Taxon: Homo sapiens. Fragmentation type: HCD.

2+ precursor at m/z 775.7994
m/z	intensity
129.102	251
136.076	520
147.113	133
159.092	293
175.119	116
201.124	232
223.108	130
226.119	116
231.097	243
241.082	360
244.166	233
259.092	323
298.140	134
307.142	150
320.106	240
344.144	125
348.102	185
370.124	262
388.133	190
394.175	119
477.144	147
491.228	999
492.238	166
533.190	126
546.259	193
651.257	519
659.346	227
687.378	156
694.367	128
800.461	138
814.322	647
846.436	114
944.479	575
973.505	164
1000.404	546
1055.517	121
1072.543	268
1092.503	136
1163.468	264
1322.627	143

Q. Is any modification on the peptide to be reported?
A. Yes, the peptide has carbamidomethylation on C7 and carbamidomethylation on C10.

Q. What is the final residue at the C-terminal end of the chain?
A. K (lysine).

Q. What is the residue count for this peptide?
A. Length: 11 residues.

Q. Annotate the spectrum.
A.
491.228 y4
814.322 y6
1000.404 y7
136.076 imm(Y)
651.257 y5
241.082 b2-H2O
259.092 b2
159.092 imm(W)
1163.468 y8
370.124 b3-H2O
129.102 y1-H2O
231.097 a2
388.133 b3
307.142 y2
147.113 y1
533.190 b4-H2O
394.175 y3

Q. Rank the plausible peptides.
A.
#1 EEEYWYC[Carbamidomethyl]PSC[Carbamidomethyl]K | firm

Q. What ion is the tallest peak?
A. m/z 491.228 is identified as y4, representing the last 4 residues (PSCK), charge 1+.

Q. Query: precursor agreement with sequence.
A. Since the calculated m/z is 775.8000, the error works out to -0.7 ppm.

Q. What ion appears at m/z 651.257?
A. The annotation at m/z 651.257 is y5, which stands for the last 5 residues (CPSCK), charge 1+.